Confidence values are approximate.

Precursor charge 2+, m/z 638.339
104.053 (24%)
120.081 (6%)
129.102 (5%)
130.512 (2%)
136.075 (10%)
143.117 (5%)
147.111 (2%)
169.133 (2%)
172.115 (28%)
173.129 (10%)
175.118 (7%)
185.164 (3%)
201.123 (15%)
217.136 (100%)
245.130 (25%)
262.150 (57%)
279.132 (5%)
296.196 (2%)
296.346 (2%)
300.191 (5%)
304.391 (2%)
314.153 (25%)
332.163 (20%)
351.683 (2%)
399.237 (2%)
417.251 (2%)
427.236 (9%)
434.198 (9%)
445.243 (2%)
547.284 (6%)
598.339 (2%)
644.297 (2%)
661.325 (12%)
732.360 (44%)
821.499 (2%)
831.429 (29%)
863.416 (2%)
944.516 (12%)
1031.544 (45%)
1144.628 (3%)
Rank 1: MISLVANLGDSR - very strong
Backbone bonds with an ion: 10 of 11
Source protein: O-acetylhomoserine aminocarboxypropyltransferase (PCOR1329_LOCUS25603, A0ABN9S5C9)
Protein positions: 386-397
Neutral mass: 1274.663 Da
Marked peaks: {"y1": 175.118, "y2": 262.150, "y4": 434.198, "y5": 547.284, "y6": 661.325, "y7": 732.360, "y8": 831.429, "y9": 944.516, "y10": 1031.544, "y11": 1144.628, "b2": 245.130, "b3": 332.163, "b4": 445.243, "y6-NH3": 644.297, "b3-H2O": 314.153, "b4-H2O": 427.236, "a2": 217.136, "a4": 417.251, "internal-IS-CO": 173.129, "internal-IS": 201.123, "internal-SLV": 300.191, "Imm-M": 104.053}

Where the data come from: The sample material stems from Prorocentrum donghaiense. Sample conditions: material: cells (field phytoplankton); setting: coastal sea, dinoflagellate bloom area; extract: tryptic peptides, high-pH reversed-phase fraction. Cleavage enzyme: trypsin. Mass spectrometer: Q Exactive HF. Fragmentation method: HCD.